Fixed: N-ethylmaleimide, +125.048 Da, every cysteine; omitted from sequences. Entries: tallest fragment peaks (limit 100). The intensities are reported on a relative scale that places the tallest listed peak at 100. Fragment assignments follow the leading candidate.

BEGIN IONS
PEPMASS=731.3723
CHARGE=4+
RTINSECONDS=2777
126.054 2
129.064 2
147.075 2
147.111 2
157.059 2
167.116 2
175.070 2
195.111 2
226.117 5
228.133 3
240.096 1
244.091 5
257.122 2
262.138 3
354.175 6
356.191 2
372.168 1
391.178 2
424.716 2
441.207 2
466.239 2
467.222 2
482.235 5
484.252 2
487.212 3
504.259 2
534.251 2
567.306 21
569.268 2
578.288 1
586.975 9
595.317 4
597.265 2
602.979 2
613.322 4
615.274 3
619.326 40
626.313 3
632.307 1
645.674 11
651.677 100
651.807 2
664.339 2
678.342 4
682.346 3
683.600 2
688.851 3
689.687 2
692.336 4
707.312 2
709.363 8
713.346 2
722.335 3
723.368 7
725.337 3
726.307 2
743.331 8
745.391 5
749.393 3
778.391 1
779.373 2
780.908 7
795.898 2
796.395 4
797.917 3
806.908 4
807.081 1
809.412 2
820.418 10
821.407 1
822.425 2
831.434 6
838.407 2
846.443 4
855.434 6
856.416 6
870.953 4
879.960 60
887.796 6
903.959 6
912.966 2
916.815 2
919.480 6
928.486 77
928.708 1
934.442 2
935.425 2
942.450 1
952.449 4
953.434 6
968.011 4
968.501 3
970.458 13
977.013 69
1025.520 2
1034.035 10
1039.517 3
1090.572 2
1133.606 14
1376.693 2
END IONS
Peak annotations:
- y1+ +K, 147.11
- y2+ +D, 262.14
- y3+ +E, 391.18
- y4+ +L, 504.26
- y7+ +PAH, 809.41
- y10+ +PAR, 1133.61
- y10++, 567.31
- y12+ +QD, 1376.69
- y12++, 688.85
- y13++ +L, 745.39
- y14++ +A, 780.91
- y15++ +T, 831.43
- y16++ +P, 879.96
- y16+++, 586.98
- y17++ +P, 928.49
- y17+++, 619.33
- y18++ +P, 977.01
- y18+++, 651.68
- y19++ +N, 1034.04
- y19+++, 689.69
- y20++ +L, 1090.57
- y23+++ +QQQ, 855.43
- y25+++ +SP, 916.82
- b2+ +SS, 175.07
- b5+ +SPQ, 487.21
- b6+ +Q, 615.27
- b7+ +Q, 743.33
- b8+ +L, 856.42
- b9+ +N, 970.46
- b23+++, 807.08
- b25+++ +LE, 887.80
- y15-H2O++, 822.43
- y16-H2O++, 870.95
- y17-H2O++, 919.48
- y18-H2O++, 968.01
- y18-NH3++, 968.50
- y19-NH3++, 1025.52
- b2-H2O+, 157.06
- b3-H2O+, 244.09
- b6-H2O+, 597.27
- b7-NH3+, 726.31
- b8-H2O+, 838.41
- b9-H2O+, 952.45
- b9-NH3+, 953.43
- a2+, 147.08
- internal-PP-CO, 167.12
- internal-PP, 195.11
- internal-PQ, 226.12
- internal-LN, 228.13
- internal-QQ, 257.12
- internal-PQQ, 354.18
- internal-QLN, 356.19
- internal-SPQQ, 441.21
- internal-PQQQ, 482.24
- internal-QQLN, 484.25
- internal-PQQQL, 595.32
- internal-PTALQD, 626.31
- internal-PQQQLN, 709.36
Top hit: SSSPQQQLNPPPTALQDPARPAHLEDK, 99%
Chemical formula: C125H200N38O43
Calculated monoisotopic mass: 2921.4631 Da
Protein match: BY PROTMAP: gi|472584790|gb|EMS22365.1| DNA repair and recombination protein RAD52 [Rhodosporidium toruloides NP11] gi|647401075|emb|CDR47044.1| RHTO0S13e05072g1_1 [Rhodosporidium toruloides] (FGENESH: predicted gene_18.97, A0A0K3CSS5)
Measured neutral mass: 2921.460 Da

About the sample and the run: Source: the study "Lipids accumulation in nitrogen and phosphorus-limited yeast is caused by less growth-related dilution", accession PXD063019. The study covers Yarrowia lipolytica and Rhodotorula toruloides. Sample details: strain: IFO0880; material: cells; method: label-free data-dependent acquisition, Orbitrap Fusion Lumos. Cleavage enzyme: trypsin. Fragmentation mode: HCD.